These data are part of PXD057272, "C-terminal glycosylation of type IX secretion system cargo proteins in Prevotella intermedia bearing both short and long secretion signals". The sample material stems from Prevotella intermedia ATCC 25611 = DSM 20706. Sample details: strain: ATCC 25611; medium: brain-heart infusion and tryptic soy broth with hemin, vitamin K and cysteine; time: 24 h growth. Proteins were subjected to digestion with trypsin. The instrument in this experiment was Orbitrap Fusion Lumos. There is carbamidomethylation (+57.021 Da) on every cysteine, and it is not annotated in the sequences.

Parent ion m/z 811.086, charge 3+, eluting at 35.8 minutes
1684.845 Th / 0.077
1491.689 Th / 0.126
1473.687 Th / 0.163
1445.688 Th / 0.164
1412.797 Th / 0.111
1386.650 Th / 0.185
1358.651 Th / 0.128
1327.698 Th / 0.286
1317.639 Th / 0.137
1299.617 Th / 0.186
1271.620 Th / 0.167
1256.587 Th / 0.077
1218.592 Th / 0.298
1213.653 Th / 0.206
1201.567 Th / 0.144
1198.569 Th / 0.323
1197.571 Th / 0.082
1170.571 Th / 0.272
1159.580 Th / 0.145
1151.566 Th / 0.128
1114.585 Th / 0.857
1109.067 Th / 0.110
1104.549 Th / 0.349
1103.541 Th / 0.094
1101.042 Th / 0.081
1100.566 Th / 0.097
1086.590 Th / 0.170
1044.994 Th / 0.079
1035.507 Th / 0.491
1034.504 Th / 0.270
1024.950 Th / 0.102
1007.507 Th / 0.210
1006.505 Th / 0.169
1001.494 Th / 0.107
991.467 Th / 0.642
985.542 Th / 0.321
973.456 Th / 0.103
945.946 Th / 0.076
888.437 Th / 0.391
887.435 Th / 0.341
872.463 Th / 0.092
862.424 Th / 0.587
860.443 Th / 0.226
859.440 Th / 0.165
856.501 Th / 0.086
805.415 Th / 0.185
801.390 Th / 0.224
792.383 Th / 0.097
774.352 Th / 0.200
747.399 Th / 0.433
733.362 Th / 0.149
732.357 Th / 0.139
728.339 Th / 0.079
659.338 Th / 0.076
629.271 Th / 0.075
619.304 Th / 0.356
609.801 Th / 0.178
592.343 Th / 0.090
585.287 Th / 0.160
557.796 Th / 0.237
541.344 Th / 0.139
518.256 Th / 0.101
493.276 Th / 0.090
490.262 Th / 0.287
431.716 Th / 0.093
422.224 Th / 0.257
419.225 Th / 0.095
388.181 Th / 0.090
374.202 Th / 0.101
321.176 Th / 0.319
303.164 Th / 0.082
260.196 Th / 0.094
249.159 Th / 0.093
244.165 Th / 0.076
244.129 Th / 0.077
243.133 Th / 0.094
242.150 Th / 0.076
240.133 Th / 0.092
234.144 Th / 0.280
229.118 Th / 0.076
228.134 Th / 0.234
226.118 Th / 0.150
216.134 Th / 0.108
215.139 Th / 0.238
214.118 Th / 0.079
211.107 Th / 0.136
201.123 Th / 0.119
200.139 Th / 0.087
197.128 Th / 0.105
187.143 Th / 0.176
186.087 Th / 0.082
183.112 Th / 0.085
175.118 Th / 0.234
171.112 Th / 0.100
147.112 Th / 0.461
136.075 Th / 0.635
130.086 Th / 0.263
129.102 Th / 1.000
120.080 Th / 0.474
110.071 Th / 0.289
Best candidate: ITGIRPAFEEVNLEDKEATE(+14.02)R (85%)
PTMs: methylation on E20
Molecular formula: C105H171N29O37
Bond coverage: 15 of 20
From protein: UDP-glucose 4-epimerase (galE, A0A2D3LLG2)
Position in protein: 49-69
Taxon: Prevotella intermedia
Neutral mass: 2430.236 Da
Residues whose order the peaks leave open: G3-R5, P6-F8, T19-E20
Ions assigned: 1114.585 b10+, 991.467 y8+, 862.424 y7+, 120.080 imm F, 747.399 y6+, 619.304 y5+, 1104.549 y9+, 985.542 b9+, 1218.592 y10+, 490.262 y4+, 1327.698 b12+, 215.139 b2+, 557.796 b10++, 175.118 y1+, 228.134 internal NL, 1213.653 b11+, 805.415 parent-NH3+++, 609.801 y10++, 187.143 a2+, 1086.590 a10+, 1159.580 y20++, 1201.567 y10-NH3+, 541.344 b5+, 211.107 internal EV-H2O, 201.123 internal EV-CO, 1109.067 y19++, 216.134 internal DK-CO, 197.128 b2-H2O+, 973.456 y8-H2O+, 374.202 y6++, 171.112 internal GI, 419.225 y3+, 243.133 internal LE, 431.716 y7++, 493.276 b9++, 200.139 internal NL-CO, 856.501 b8+, 214.118 internal VN, 244.129 internal DK, 1684.845 b15+, 945.946 y16++, 244.165 a3+, 659.338 y11++, 229.118 internal EV